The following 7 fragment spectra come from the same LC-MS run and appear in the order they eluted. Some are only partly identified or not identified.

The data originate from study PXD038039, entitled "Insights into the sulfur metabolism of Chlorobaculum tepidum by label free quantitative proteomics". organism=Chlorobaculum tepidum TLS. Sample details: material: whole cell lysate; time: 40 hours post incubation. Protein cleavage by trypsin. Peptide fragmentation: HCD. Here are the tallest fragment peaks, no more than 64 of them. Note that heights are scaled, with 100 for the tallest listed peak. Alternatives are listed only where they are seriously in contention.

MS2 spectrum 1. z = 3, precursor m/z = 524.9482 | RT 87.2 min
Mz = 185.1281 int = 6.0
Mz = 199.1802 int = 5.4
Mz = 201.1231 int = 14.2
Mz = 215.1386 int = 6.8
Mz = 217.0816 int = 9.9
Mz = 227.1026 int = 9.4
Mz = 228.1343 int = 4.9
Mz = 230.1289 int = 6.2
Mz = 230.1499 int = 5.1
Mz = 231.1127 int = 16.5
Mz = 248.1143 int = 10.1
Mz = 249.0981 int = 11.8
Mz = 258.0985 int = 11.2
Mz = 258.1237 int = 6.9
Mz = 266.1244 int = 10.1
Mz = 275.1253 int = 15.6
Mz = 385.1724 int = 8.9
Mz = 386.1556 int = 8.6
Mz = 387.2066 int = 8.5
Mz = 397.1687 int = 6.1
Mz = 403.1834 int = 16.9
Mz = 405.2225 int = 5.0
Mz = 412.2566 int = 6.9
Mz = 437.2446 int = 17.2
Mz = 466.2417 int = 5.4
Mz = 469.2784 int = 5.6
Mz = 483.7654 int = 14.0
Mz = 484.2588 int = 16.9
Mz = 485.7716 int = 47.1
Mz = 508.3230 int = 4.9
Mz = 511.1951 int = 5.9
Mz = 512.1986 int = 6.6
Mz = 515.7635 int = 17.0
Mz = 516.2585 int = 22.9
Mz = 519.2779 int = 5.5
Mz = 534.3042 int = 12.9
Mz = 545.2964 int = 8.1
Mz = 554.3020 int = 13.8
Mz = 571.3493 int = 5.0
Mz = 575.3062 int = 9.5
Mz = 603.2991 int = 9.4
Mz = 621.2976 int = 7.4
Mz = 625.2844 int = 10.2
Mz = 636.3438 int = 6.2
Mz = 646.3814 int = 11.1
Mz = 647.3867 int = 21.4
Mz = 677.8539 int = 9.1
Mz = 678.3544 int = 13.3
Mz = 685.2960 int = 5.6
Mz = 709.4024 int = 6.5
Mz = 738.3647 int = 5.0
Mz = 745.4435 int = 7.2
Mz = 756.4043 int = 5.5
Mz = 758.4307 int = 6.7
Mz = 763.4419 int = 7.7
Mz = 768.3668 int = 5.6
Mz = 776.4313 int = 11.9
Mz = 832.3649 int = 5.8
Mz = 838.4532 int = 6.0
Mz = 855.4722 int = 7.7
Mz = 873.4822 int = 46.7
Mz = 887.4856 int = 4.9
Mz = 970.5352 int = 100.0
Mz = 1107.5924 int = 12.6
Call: TVQHHPPEIYRVP (near certain, 99%)
Ion assignments:
- b2, 201.1231
- y2, 215.1386
- PE internal, 227.1026
- VQ internal, 228.1343
- QH internal, 266.1244
- HH internal, 275.1253
- QHH internal, 403.1834
- y7++, 437.2446
- b4, 466.2417
- y8++, 485.7716
- y4, 534.3042
- y9-H2O++, 545.2964
- y9++, 554.3020
- a5, 575.3062
- b5, 603.2991
- y5, 647.3867
- y11-H2O++, 677.8539
- y11-H2O++ isotope, 678.3544
- PPEIYR internal, 756.4043
- y6, 776.4313
- y7-H2O, 855.4722
- y7, 873.4822
- y8, 970.5352
- y9, 1107.5924

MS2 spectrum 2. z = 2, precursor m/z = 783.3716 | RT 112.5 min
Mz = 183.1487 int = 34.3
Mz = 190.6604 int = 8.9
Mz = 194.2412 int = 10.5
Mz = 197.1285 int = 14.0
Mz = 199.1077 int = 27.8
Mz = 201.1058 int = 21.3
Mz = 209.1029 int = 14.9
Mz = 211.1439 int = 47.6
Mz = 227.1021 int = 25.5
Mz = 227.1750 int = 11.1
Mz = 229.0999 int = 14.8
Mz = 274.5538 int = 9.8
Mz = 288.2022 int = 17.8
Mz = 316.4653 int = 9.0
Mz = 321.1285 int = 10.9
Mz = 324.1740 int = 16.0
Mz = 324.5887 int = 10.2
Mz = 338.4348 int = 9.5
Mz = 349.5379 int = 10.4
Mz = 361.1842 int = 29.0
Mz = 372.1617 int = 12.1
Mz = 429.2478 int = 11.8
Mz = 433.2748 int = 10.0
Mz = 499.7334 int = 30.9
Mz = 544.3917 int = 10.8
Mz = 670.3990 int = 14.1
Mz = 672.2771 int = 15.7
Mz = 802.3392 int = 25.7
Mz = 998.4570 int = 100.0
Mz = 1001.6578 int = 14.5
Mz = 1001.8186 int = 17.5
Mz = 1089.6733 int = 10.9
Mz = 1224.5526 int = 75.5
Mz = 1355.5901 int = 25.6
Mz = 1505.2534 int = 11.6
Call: LPMPEPVYYDGER (very likely, 90%)
Ion assignments:
- a2, 183.1487
- PV internal, 197.1285
- PE-CO internal, 199.1077
- PM-CO internal, 201.1058
- b2, 211.1439
- PE internal, 227.1021
- PM internal, 229.0999
- b3-H2O, 324.1740
- y3, 361.1842
- y8++, 499.7334
- y6, 802.3392
- y8, 998.4570
- y10, 1224.5526
- y11, 1355.5901

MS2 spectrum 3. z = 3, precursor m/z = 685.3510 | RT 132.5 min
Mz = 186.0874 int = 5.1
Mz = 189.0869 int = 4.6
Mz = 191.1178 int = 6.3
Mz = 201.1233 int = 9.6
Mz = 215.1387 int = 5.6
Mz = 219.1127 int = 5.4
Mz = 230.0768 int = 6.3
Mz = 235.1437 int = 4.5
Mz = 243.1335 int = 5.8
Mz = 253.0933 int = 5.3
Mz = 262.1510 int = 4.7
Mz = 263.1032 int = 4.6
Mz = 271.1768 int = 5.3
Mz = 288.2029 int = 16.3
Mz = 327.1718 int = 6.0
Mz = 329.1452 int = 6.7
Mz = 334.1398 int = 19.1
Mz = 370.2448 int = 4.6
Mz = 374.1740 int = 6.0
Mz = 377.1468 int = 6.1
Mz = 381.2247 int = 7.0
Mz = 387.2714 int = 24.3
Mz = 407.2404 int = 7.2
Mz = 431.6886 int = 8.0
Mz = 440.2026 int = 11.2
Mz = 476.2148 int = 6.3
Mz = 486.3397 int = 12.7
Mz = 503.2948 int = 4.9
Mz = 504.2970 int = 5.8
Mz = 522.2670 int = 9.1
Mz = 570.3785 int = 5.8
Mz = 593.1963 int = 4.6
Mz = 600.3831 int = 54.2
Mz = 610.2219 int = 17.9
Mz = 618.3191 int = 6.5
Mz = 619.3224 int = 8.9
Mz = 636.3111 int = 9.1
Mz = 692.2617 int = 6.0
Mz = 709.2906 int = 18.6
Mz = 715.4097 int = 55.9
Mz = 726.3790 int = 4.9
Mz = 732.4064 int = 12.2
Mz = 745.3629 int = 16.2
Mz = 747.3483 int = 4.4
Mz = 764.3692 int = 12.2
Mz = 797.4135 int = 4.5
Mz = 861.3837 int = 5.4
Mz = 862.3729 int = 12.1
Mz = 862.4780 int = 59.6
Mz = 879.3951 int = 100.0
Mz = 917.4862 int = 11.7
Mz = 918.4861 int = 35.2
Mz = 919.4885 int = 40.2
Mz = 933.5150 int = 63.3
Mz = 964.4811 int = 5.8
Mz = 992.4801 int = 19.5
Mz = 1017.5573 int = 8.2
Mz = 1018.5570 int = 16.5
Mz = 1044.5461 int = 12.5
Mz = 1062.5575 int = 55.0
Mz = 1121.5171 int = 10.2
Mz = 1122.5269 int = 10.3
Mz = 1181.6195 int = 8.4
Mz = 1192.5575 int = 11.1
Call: GIVHDNQDIEAFDNVVIR (near certain, 99%)
Ion assignments:
- AF-CO internal, 191.1178
- IE-CO internal, 215.1387
- AF internal, 219.1127
- DN internal, 230.0768
- IE internal, 243.1335
- HD internal, 253.0933
- FD internal, 263.1032
- y2-NH3, 271.1768
- y2, 288.2029
- DNV internal, 329.1452
- AFD internal, 334.1398
- y3-NH3, 370.2448
- b7-NH3++, 374.1740
- FDN internal, 377.1468
- y3, 387.2714
- b4, 407.2404
- b8-NH3++, 431.6886
- b8++, 440.2026
- FDNV internal, 476.2148
- y4, 486.3397
- b5, 522.2670
- y5, 600.3831
- b6, 636.3111
- y6, 715.4097
- b7-NH3, 747.3483
- b7, 764.3692
- b8-H2O, 861.3837
- b8-NH3, 862.3729
- y7, 862.4780
- b8, 879.3951
- y8, 933.5150
- a9, 964.4811
- b9, 992.4801
- y9-H2O, 1044.5461
- y9, 1062.5575
- b10, 1121.5171
- b10 isotope, 1122.5269
- b11, 1192.5575

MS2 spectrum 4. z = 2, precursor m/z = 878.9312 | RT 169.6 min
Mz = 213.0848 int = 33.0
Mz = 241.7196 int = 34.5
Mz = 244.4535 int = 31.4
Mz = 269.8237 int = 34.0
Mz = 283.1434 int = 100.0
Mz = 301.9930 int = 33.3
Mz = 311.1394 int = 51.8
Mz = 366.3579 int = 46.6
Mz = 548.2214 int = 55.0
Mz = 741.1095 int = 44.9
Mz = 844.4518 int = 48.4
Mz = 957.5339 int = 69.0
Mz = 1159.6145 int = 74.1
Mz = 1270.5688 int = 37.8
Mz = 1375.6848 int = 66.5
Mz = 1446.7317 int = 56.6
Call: FYASEAMLEQILADR (very likely, 90%)
Ion assignments:
- a2, 283.1434
- b2, 311.1394
- y7, 844.4518
- y8, 957.5339
- y10, 1159.6145
- y12, 1375.6848
- y13, 1446.7317

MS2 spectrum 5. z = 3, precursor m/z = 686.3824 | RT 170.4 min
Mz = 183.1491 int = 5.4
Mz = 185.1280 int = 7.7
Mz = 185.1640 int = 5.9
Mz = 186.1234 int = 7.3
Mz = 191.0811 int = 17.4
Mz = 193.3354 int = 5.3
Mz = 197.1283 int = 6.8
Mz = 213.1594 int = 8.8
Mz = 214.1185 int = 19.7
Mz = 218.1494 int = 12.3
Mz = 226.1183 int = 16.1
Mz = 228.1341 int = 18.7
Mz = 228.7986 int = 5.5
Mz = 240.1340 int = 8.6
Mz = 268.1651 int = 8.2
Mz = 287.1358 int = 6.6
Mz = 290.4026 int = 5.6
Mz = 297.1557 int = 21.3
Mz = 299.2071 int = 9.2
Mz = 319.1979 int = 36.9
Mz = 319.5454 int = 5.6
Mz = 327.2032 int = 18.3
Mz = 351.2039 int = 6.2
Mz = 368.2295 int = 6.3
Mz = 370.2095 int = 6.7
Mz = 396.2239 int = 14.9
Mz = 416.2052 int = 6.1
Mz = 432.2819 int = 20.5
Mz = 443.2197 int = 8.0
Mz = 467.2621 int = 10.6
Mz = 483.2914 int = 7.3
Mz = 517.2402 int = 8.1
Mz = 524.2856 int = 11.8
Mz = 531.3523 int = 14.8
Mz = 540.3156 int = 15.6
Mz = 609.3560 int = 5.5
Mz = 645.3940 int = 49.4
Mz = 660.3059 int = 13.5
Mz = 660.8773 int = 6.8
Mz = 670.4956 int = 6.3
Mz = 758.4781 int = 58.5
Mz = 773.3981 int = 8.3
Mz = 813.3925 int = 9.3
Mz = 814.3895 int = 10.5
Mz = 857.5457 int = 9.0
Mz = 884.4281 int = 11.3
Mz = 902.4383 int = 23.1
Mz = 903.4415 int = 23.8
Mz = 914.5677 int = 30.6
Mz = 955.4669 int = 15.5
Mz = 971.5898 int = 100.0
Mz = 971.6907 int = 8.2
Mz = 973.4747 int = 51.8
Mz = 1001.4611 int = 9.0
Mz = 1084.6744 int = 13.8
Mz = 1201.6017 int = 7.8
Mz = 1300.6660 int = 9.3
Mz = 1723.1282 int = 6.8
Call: GPAAVQYGSAAIGGVINVITAK (near certain, 99%)
Ion assignments:
- AI internal, 185.1280
- VI-CO internal, 185.1640
- NV-CO internal, 186.1234
- VI internal, 213.1594
- NV internal, 214.1185
- y2, 218.1494
- b3, 226.1183
- VQ internal, 228.1341
- PAA internal, 240.1340
- GSAA internal, 287.1358
- b4, 297.1557
- y3, 319.1979
- VIN internal, 327.2032
- a5, 368.2295
- AAVQ internal, 370.2095
- b5, 396.2239
- y4, 432.2819
- PAAVQ internal, 467.2621
- b6, 524.2856
- y5, 531.3523
- y6, 645.3940
- y7, 758.4781
- b9-H2O, 813.3925
- y8, 857.5457
- b10-H2O, 884.4281
- b10, 902.4383
- b10 isotope, 903.4415
- y9, 914.5677
- b11-H2O, 955.4669
- y10, 971.5898
- b11, 973.4747
- y11, 1084.6744

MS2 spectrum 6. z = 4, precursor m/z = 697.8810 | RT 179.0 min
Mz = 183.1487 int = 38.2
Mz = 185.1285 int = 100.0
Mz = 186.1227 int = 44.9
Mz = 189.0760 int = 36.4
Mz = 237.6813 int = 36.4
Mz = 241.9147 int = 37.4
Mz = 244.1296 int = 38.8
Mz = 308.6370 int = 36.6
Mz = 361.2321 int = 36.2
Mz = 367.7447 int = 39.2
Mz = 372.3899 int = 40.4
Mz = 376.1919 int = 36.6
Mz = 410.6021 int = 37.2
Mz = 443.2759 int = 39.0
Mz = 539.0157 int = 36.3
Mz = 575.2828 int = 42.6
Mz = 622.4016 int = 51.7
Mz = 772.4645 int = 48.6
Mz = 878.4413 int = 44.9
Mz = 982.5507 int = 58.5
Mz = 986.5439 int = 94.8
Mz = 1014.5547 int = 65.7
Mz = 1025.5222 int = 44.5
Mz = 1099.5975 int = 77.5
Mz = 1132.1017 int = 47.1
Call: IAVSGVSFGPSLYHM(+15.99)LEVLGKEAVLR (toss-up, 60%); or another sequence or form (toss-up, 40%)
Ion assignments:
- b2, 185.1285
- VSG internal, 244.1296
- y8++, 443.2759
- y7, 772.4645
- y18-CH4SO++, 982.5507
- y18++, 1014.5547

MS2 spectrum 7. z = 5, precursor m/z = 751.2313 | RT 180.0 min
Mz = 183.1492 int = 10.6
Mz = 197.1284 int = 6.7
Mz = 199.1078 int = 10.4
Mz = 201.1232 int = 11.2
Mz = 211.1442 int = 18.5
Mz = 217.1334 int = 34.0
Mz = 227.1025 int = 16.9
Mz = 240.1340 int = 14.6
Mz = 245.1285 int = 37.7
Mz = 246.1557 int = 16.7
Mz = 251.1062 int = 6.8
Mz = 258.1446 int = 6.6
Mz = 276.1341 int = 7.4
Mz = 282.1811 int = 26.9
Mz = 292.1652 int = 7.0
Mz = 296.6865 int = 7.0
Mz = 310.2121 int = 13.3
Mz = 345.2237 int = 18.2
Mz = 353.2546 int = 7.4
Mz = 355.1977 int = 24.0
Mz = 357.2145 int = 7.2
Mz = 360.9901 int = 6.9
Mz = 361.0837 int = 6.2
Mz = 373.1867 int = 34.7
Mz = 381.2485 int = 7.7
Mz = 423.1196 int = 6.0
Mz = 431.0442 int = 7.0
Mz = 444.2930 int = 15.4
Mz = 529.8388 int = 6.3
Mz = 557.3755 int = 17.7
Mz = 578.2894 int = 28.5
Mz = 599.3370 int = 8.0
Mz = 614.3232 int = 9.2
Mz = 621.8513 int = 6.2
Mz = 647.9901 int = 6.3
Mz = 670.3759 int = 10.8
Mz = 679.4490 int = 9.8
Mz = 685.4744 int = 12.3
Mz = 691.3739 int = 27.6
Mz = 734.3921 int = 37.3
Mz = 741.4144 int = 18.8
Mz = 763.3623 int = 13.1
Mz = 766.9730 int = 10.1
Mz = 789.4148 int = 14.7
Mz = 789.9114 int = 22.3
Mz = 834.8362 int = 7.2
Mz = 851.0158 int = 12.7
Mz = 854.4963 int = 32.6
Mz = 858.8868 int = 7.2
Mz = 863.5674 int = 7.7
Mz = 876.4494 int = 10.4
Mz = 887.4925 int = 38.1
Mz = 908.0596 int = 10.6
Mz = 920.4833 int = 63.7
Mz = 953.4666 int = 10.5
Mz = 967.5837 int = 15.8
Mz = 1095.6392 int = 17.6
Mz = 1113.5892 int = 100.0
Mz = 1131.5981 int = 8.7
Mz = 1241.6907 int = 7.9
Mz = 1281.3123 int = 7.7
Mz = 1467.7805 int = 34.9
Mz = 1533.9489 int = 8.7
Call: KIDELAALLQKPLVPALVPFQPEKPEPVISNTTR (very likely, 90%)
Ion assignments:
- PL-CO internal, 183.1492
- VP internal, 197.1284
- PE-CO internal, 199.1078
- IS internal, 201.1232
- PL internal, 211.1442
- PF-CO internal, 217.1334
- PE internal, 227.1025
- EK-H2O internal, 240.1340
- PF internal, 245.1285
- EK internal, 258.1446
- FQ internal, 276.1341
- PAL internal, 282.1811
- PLV internal, 310.2121
- PEK internal, 355.1977
- b3, 357.2145
- PFQ internal, 373.1867
- LVPA internal, 381.2485
- y5, 578.2894
- b5, 599.3370
- b6, 670.3759
- y6, 691.3739
- y13++, 734.3921
- b7, 741.4144
- b14++, 766.9730
- y14-H2O++, 789.4148
- y14-NH3++, 789.9114
- b16++, 851.0158
- b8, 854.4963
- y8, 887.4925
- y16++, 920.4833
- b9, 967.5837
- b10, 1095.6392
- y10, 1113.5892
- y11, 1241.6907
- y13, 1467.7805